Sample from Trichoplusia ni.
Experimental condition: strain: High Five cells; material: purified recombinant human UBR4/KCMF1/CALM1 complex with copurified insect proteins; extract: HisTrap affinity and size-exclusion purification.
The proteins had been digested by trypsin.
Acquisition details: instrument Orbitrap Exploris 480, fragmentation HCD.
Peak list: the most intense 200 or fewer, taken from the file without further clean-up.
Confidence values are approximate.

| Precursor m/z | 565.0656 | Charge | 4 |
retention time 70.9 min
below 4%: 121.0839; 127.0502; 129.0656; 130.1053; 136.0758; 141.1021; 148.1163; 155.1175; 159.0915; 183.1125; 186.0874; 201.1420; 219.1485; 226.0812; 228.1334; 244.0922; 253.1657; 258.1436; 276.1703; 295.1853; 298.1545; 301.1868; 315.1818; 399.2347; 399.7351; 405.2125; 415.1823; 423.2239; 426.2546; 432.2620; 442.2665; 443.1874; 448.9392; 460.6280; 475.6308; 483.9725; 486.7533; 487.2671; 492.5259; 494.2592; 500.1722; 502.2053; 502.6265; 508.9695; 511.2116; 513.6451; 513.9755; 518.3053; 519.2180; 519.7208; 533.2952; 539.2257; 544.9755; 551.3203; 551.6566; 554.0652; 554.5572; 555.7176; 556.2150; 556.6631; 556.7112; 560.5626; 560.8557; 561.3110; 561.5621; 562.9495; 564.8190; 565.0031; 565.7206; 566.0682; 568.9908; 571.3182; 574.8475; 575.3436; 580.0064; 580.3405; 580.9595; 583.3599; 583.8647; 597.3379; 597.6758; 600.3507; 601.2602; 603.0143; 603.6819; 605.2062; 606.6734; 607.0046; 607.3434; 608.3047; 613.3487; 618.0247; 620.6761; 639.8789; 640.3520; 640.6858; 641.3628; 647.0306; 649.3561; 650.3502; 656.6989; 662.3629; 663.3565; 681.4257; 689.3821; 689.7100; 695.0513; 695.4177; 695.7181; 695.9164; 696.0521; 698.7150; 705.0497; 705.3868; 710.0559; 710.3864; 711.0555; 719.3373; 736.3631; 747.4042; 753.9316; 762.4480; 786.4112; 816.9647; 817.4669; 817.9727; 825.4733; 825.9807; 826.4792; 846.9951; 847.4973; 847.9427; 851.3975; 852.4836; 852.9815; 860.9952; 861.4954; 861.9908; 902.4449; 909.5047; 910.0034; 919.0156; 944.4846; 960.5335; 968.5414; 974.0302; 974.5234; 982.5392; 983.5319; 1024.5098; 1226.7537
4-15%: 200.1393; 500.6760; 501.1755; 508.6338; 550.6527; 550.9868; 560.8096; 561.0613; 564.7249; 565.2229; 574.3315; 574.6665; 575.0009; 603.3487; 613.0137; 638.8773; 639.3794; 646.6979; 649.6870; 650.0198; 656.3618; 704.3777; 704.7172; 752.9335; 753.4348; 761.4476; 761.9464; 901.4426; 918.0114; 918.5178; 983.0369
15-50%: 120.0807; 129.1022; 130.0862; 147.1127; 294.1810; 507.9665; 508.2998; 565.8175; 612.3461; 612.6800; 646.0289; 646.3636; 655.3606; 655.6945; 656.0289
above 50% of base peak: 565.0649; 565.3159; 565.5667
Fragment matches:
- p 4+ M+1, 565.3159
- p 4+, 565.0649
- p 4+ M+2, 565.5667
- b16 3+ M+1, 655.6945
- b16 3+, 655.3606
- Imm-F, 120.0807
- b15 3+ M+1, 612.6800
- b15 3+, 612.3461
- b12 3+, 507.9665
- y1-H2O, 129.1022
- b16 3+ M+2, 656.0289
- y1, 147.1127
- y2, 294.1810
- b12 3+ M+1, 508.2998
- p 4+ M+3, 565.8175
- y1-NH3, 130.0862
- b15 3+ M+2, 613.0137
- b14 3+ M+1, 574.6665
- b14 3+, 574.3315
- b13 3+, 550.6527
- b12 2+, 761.4476
- b17 3+ M+1, 704.7172
- b12 3+ M+2, 508.6338
- b15 2+ M+1, 918.5178
- b13 3+ M+1, 550.9868
- b17 3+, 704.3777
- b12 2+ M+1, 761.9464
- b12-NH3 2+, 752.9335
- b12-NH3 2+ M+1, 753.4348
- b14 3+ M+2, 575.0009
- b16 2+ M+1, 983.0369
- b15 2+, 918.0114
- b16 3+ M+3, 656.3618
- b10-NH3 2+, 638.8773
- p-NH3 4+, 560.8096
- p-NH3 4+ M+1, 561.0613
- b10-NH3 2+ M+1, 639.3794
- b17 3+ M+2, 705.0497
- b15-NH3 2+, 909.5047
- y2 M+1, 295.1853
- b13 3+ M+2, 551.3203
- b15 2+ M+2, 919.0156
- b9-NH3 2+, 574.8475
- p-NH3 4+ M+2, 561.3110
- y2-H2O, 276.1703
- b15 3+ M+3, 613.3487
- y3-H2O, 405.2125
- b3, 399.2347
- b12-NH3 2+ M+2, 753.9316
- b16 2+, 982.5392
- b11-NH3 2+, 695.4177
- y5, 608.3047
- b5, 641.3628
- b13 2+ M+1, 825.9807
- int(DQ), 244.0922
- Imm-F M+1, 121.0839
- b15-NH3 2+ M+1, 910.0034
- b13-NH3 2+ M+1, 817.4669
- y6, 736.3631
- b14 2+, 860.9952
- b14 2+ M+1, 861.4954
- b12 3+ M+3, 508.9695
- b8-NH3 2+, 518.3053
- b14-NH3 2+ M+1, 852.9815
- b13-NH3 2+, 816.9647
- p-H2O 4+, 560.5626
- p-NH3 4+ M+3, 561.5621
- b17 3+ M+3, 705.3868
- b13 2+ M+2, 826.4792
- b12 2+ M+2, 762.4480
- b16-NH3 2+ M+1, 974.5234
- b14 2+ M+2, 861.9908
- b10-NH3 2+ M+2, 639.8789
- b13 2+, 825.4733
- y6-NH3, 719.3373
- b16 2+ M+2, 983.5319
- b14-NH3 2+, 852.4836
- b13-NH3 2+ M+2, 817.9727
- int(AN), 186.0874
- y1 M+1, 148.1163
- b9 2+ M+1, 583.8647
- b11-NH3 2+ M+1, 695.9164
- b9 2+, 583.3599
- y3, 423.2239
- y1-H2O M+1, 130.1053
- int(QANE), 443.1874
- b13 3+ M+3, 551.6566
- y16 3+, 663.3565
- b2-NH3, 253.1657
- b16-NH3 2+, 974.0302
- y7, 851.3975
Match: LRELERVRLQLDQANEFK 0.99
PTMs: none; Share of listed intensity explained: 76%; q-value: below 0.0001; Protein: Dynactin subunit 1 (LOC113492373, A0A7E5VBP3); Location: 240-257; Observed mass: 2256.233 Da; Order taken from the database: L1-R2, L4-E5, R6-L9, Q10-L11